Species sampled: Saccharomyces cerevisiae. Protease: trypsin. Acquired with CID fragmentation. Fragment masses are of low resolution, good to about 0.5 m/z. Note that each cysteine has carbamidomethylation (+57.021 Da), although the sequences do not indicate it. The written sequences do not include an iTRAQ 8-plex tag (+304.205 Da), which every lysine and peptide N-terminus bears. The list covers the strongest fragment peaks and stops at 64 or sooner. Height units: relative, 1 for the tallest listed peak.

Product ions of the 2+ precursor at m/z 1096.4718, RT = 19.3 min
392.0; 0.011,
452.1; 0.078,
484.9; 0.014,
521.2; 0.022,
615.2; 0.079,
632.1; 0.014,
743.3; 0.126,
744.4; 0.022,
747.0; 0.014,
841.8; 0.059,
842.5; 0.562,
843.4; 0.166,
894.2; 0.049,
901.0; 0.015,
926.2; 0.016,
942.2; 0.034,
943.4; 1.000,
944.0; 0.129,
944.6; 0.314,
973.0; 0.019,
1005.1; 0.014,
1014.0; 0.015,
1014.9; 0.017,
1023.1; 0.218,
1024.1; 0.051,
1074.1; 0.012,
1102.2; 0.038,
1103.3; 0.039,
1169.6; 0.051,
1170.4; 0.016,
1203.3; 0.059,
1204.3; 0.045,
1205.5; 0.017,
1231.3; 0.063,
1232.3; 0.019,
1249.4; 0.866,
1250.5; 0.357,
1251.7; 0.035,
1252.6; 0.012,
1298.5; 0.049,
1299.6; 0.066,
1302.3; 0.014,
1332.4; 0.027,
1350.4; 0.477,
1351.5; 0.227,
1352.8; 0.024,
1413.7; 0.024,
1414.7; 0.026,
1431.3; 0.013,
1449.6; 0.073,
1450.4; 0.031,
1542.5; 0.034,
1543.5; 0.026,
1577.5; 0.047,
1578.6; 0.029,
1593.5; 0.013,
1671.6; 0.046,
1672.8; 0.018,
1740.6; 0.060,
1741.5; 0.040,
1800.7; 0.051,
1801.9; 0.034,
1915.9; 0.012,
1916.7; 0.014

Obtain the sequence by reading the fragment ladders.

Precursor at m/z 1096.4718 and 2+, hence neutral mass 2190.929 Da.

The y series is read from the C-terminus and starts from water plus a proton (19.018):
y ion 392.0: +373.0 = an open gap
y ion 521.2: +129.2 = E
y ion 894.2: +373.0 = an open gap
y ion 1023.1: +128.9 = E
y ion 1249.4: +226.3 = a gap, perhaps E + P, or L/I + L/I
y ion 1350.4: +101.0 = T
y ion 1449.6: +99.2 = V
y ion 1577.5: +127.9 = Q
y ion 1740.6: +163.1 = Y
Subtracting the last y ion from MH+: 451.3 = F with the terminal +304.21

In the b series, reading runs from the N-terminus and begins at a proton (1.007):
b1 452.1: +451.1 = F with the terminal +304.21
b2 615.2: +163.1 = Y
b3 743.3: +128.1 = Q
b4 842.5: +99.2 = V
b5 943.4: +100.9 = T
b7 1169.6: +226.2 = a gap, perhaps E + P, or L/I + L/I
b8 1298.5: +128.9 = E
b9 1413.7: +115.2 = D
b10 1542.5: +128.8 = E
b11 1671.6: +129.1 = E
b12 1800.7: +129.1 = E
From the last b ion to the whole peptide (MH+ - H2O): 373.2 = an open gap

Putting the steps together: FYQVT[226.2]EDEEE[373.0]. This is not a full sequence.

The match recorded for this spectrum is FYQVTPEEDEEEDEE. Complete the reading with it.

226.2: PE, 226.095 by calculation
373.0: DEE, 373.112 by calculation
Whole peptide: calculated 2190.927 Da, measured 2190.929.

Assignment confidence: 99%
Identified fragments: 392.0 [y3 +DEE], 521.2 [y4 +E], 894.2 [y7 +DEE], 1023.1 [y8 +E], 1249.4 [y10 +PE], 1350.4 [y11 +T], 1449.6 [y12 +V], 1577.5 [y13 +Q], 1740.6 [y14 +Y], 452.1 [b1 +F], 615.2 [b2 +Y], 743.3 [b3 +Q], 842.5 [b4 +V], 943.4 [b5 +T], 1169.6 [b7 +PE], 1298.5 [b8 +E], 1413.7 [b9 +D], 1542.5 [b10 +E], 1671.6 [b11 +E], 1800.7 [b12 +E], 1231.3 [y10-H2O], 1332.4 [y11-H2O], 744.4 [b3 isotope], 843.4 [b4 isotope], 1024.1 [y8 isotope], 1232.3 [y10-H2O isotope], 1250.5 [y10 isotope], 1351.5 [y11 isotope], 1414.7 [b9 isotope], 1450.4 [y12 isotope], 1543.5 [b10 isotope], 1578.6 [y13 isotope], 1672.8 [b11 isotope], 1741.5 [y14 isotope], 1801.9 [b12 isotope]